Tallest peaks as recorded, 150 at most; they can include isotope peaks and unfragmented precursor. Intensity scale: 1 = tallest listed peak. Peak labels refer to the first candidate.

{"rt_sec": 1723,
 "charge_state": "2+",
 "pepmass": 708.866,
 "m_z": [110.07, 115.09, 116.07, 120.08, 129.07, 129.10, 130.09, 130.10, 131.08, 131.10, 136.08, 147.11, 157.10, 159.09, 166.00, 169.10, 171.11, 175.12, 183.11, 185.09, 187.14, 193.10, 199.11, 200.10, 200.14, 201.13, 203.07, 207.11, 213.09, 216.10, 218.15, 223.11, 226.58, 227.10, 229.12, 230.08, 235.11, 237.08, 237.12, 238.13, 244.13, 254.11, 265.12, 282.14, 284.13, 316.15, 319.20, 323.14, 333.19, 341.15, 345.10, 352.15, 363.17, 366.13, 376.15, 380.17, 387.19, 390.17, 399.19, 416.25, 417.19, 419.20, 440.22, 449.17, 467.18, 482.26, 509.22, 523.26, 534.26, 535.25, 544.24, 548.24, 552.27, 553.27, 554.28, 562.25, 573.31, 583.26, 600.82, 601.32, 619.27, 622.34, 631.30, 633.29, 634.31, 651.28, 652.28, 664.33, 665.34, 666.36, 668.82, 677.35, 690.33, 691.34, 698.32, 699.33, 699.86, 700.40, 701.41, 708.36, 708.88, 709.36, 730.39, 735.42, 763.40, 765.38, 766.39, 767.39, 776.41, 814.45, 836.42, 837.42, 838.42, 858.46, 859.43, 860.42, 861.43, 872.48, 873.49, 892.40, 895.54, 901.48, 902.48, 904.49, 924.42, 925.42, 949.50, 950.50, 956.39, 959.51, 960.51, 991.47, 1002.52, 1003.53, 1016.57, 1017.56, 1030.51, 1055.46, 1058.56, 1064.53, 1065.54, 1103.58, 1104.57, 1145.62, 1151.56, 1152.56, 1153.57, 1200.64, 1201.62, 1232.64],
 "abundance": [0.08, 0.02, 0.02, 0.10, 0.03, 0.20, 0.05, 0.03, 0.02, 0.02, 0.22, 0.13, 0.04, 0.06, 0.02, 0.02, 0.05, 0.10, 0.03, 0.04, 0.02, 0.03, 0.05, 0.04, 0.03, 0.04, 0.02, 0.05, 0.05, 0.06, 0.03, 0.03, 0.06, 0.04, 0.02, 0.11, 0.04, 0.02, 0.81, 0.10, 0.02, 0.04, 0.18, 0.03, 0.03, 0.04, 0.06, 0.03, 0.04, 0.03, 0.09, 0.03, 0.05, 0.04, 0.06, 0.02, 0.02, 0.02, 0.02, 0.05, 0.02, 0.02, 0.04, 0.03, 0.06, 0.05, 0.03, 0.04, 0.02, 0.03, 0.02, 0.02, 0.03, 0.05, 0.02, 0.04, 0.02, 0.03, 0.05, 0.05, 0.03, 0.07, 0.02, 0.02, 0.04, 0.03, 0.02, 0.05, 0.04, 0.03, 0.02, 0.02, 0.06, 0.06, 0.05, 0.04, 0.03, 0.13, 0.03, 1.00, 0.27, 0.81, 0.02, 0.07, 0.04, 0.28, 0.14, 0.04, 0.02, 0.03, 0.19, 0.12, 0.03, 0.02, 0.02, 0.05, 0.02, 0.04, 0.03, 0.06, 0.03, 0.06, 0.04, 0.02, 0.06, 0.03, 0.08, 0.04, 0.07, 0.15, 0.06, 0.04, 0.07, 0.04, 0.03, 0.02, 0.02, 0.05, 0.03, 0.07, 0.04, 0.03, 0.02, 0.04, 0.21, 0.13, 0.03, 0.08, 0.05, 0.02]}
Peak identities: y1 +R (175.12); y4 +SNF (523.26); y5 +V (622.34); y6 +L (735.42); y7 +H (872.48); y8 +S (959.51); y10 +SV (1145.62); y10^2+ (573.31); y11 +S (1232.64); y12^2+ +P (665.34); b2 +SP (185.09); b3-18 (254.11); b4-18 (341.15); b5-18 (440.22); a2 (157.10); a3 (244.13); precursor-18^2+ (699.86); Imm-H (110.07); Imm-F (120.08); y8 M+1 (960.51)
Proposed sequence: SPSSVSHLVSNFR
Conf.: near certain, 99%
Modified residues: none
Molecular formula: C61H97N19O20
Theoretical neutral mass: 1415.7157 Da
Bonds covered: 9 of 12
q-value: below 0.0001
Probable second peptide in the scan: TYSDLAGPEYTAK, 2+, precursor 708.33. Ions: y1 (147.11); y2 (218.15); b2 (265.12); y3 (319.20); b3 (352.15); b4 (467.18); y4 (482.26); y6 (708.36); y7 (765.38); y8 (836.42); y9 (949.50); y10 (1064.53); y11 (1151.56)

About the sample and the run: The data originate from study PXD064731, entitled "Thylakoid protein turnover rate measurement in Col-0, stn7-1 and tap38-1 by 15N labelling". This sample is of Arabidopsis thaliana origin. Sample conditions: strain: Col-0; genotype: wild type; treatment: 15N metabolic labelling. For digestion, trypsin was used. For these measurements the instrument was Orbitrap Exploris 240 and fragmentation was done by HCD.